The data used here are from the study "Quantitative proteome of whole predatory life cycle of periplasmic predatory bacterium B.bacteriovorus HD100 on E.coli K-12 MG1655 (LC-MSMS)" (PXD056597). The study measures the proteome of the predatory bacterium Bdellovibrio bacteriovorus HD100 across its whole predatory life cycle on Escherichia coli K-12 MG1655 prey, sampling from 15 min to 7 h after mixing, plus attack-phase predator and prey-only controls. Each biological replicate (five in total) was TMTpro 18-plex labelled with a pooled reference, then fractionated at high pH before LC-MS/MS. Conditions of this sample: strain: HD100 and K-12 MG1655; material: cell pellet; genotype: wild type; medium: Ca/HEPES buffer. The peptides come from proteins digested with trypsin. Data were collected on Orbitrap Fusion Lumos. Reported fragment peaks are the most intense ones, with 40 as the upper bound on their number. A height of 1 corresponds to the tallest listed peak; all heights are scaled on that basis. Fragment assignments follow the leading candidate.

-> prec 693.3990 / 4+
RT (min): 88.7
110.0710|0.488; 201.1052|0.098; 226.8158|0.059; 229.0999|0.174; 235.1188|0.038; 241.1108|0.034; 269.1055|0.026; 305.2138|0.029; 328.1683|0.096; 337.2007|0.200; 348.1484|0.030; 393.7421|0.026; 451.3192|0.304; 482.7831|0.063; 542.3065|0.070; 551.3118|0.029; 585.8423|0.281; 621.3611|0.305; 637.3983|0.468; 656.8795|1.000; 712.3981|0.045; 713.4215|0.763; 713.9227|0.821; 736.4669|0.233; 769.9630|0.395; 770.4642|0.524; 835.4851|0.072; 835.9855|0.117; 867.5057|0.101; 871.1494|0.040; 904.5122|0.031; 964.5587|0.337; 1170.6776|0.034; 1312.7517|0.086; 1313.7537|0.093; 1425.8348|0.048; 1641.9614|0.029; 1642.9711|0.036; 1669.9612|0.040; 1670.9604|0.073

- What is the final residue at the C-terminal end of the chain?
  The residue is lysine (K).

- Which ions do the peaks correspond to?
  H immonium at 110.0710, int(PM-CO) at 201.1052, int(PM) at 229.0999, int(HP) at 235.1188, int(MH-CO) at 241.1108, int(MH) at 269.1055, tag ion at 305.2138, int(PMV) at 328.1683, b3++ at 337.2007, b4++ at 393.7421, y1 at 451.3192, y5++ at 482.7831, y6++ at 551.3118, b8++ at 585.8423, b9++ at 621.3611, y2 at 637.3983, b10++ at 656.8795, b11++ at 713.4215, b11++ isotope at 713.9227, y3 at 736.4669, b12++ at 769.9630, b12++ isotope at 770.4642, b13++ at 835.4851, b13++ isotope at 835.9855, y4 at 867.5057, y5 at 964.5587, b8 at 1170.6776, b10 at 1312.7517, b10 isotope at 1313.7537, b11 at 1425.8348, a13 at 1641.9614, a13 isotope at 1642.9711, b13 at 1669.9612, b13 isotope at 1670.9604

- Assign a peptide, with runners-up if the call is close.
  {"[+304.2071]-RPDIVGLDAAILMHPMVWK[+304.2071]": 0.99}

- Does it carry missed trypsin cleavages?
  No.